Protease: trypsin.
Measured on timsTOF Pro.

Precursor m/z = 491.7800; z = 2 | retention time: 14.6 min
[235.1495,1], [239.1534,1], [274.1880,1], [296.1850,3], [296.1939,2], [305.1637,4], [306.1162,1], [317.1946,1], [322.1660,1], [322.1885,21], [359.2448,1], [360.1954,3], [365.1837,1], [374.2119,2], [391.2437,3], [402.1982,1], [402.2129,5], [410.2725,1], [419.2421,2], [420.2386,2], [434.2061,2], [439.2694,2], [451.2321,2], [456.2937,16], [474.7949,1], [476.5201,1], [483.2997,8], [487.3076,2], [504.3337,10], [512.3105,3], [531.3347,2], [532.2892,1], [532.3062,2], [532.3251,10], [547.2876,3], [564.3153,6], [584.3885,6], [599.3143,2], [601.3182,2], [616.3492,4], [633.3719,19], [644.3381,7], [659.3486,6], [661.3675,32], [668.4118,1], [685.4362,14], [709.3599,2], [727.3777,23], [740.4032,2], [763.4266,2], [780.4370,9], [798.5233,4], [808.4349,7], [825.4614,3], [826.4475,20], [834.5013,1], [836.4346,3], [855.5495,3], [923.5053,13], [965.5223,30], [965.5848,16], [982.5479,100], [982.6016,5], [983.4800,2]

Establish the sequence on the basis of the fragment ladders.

The precursor appears at m/z 491.7800 with charge 2+; its neutral mass is 981.545 Da.

y-ion ladder, read starting at the C-terminus, from H2O plus a proton (19.018):
y2 322.1885: +303.1707 = a mass that would fit F + R
y3 451.2321: +129.0436 = E
y4 564.3153: +113.0832 = L/I
y5 727.3777: +163.0624 = Y
y6 826.4475: +99.0698 = V
Between the last y ion and the whole peptide (MH+): 156.11 = R

b series | from N-terminus | start H+ (1.007):
b ion 419.2421: +418.2348 = an unassigned stretch
b ion 532.3251: +113.0830 = L/I
b ion 661.3675: +129.0424 = E
b ion 808.4349: +147.0674 = F
Gap between the last b ion and the whole peptide (MH+, less water): 156.11 = R

With a calculated mass of 981.540 Da, RVYIEFR is the matched peptide. The steps do not tell L from I, so the letters chosen there are not shown by the ladders.

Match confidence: 0.99
Annotation:
* 322.1885 = y2
* 451.2321 = y3
* 564.3153 = y4
* 727.3777 = y5
* 826.4475 = y6
* 419.2421 = b3
* 532.3251 = b4
* 661.3675 = b5
* 808.4349 = b6
* 305.1637 = y2-NH3
* 434.2061 = y3-NH3
* 547.2876 = y4-NH3
* 239.1534 = b2-NH3
* 402.2129 = b3-NH3
* 644.3381 = b5-NH3
* 391.2437 = a3
* 504.3337 = a4
* 633.3719 = a5
* 780.4370 = a6
* 982.5479 = precursor